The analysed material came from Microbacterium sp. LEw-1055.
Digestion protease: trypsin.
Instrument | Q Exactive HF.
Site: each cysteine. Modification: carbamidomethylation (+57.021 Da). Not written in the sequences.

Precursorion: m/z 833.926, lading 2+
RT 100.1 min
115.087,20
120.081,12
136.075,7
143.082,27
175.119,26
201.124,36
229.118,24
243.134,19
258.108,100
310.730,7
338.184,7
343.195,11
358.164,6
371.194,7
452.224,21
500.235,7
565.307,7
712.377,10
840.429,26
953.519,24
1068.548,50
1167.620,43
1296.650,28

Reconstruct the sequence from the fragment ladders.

The precursor at m/z 833.926 with charge 2+ has a neutral mass of 1665.837 Da.

Take water plus a proton (19.018) as the start and read the y series from the C-terminus:
y1 175.119: +156.101 = R
y2 338.184: +163.065 = Y
y3 452.224: +114.040 = N
y4 565.307: +113.083 = L/I
y5 712.377: +147.070 = F
y6 840.429: +128.052 = Q
y7 953.519: +113.090 = L/I
y8 1068.548: +115.029 = D
y9 1167.620: +99.072 = V
y10 1296.650: +129.030 = E
MH+ - last y ion: 370.19 = an unresolved gap

From a start of one proton (1.007), the b ions read from the N-terminal end:
b2 143.082: +142.075 = a gap consistent with A + A
b3 258.108: +115.026 = D
b4 371.194: +113.086 = L/I
b5 500.235: +129.041 = E

So far the sequence reads <142.075>DLEVDLQFLNYR, with masses in place of the unread parts. Each L may be isoleucine.

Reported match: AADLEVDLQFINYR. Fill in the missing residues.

142.075 = AA (calculated 142.074)
The whole peptide comes to 1665.836 Da, against 1665.837 measured.

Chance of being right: 99%
Fragment matches: y1 at 175.119 | y2 at 338.184 | y3 at 452.224 | y4 at 565.307 | y5 at 712.377 | y6 at 840.429 | y7 at 953.519 | y8 at 1068.548 | y9 at 1167.620 | y10 at 1296.650 | b2 at 143.082 | b3 at 258.108 | b4 at 371.194 | b5 at 500.235 | a2 at 115.087 | a4 at 343.195 | int(DL-CO) at 201.124 | int(DL) at 229.118 | int(LE) at 243.134 | int(DLE) at 358.164 | imm F at 120.081 | imm Y at 136.075